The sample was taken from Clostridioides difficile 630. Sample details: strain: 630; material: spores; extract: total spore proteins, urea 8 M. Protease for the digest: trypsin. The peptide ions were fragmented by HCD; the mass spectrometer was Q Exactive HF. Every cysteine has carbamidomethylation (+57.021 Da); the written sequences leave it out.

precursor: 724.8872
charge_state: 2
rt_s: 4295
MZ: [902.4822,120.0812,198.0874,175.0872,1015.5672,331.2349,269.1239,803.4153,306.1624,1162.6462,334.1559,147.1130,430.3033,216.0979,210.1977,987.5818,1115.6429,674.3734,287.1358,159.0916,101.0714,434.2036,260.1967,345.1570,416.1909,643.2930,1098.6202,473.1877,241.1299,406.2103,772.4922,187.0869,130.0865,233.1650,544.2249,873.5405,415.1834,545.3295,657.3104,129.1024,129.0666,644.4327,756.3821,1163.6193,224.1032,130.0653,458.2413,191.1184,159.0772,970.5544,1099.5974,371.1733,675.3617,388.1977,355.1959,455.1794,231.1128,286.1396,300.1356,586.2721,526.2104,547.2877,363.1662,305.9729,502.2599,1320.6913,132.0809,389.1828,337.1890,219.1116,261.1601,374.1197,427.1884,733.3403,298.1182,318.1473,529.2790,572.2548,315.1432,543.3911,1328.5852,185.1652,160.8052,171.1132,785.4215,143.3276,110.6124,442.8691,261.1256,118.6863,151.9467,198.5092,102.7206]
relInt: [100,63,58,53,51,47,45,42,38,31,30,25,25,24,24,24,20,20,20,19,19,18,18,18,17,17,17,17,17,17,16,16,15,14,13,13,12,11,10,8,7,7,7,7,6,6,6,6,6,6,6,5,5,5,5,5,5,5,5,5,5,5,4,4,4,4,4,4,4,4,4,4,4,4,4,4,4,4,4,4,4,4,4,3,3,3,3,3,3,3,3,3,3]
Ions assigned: {"y1+": 147.1130, "y2+": 260.1967, "y3+": 331.2349, "y4+": 430.3033, "y5+": 545.3295, "y6+": 674.3734, "y7+": 803.4153, "y8+": 902.4822, "y9+": 1015.5672, "y10+": 1162.6462, "b2+": 129.0666, "b3+": 216.0979, "b4+": 287.1358, "b5+": 434.2036, "b6+": 547.2877, "y1-H2O+": 129.1024, "y1-NH3+": 130.0865, "b3-H2O+": 198.0874, "b4-H2O+": 269.1239, "b5-H2O+": 416.1909, "b6-H2O+": 529.2790, "a2+": 101.0714, "a5+": 406.2103, "internal-AS": 159.0772, "internal-VA": 171.1132, "internal-AF-CO": 191.1184, "internal-AF": 219.1116, "internal-FI-CO": 233.1650, "internal-FI": 261.1601, "internal-DVA": 286.1396, "internal-EED": 374.1197, "internal-EDVA": 415.1834, "internal-VEED": 473.1877, "immonium F": 120.0812}
Peptide matches:
* GASAFIVEEDVAIK 50%
* GASAFLVEEDVAIK 50%
These differ only by I and L, which have the same mass.
Neutral mass: 1447.760 Da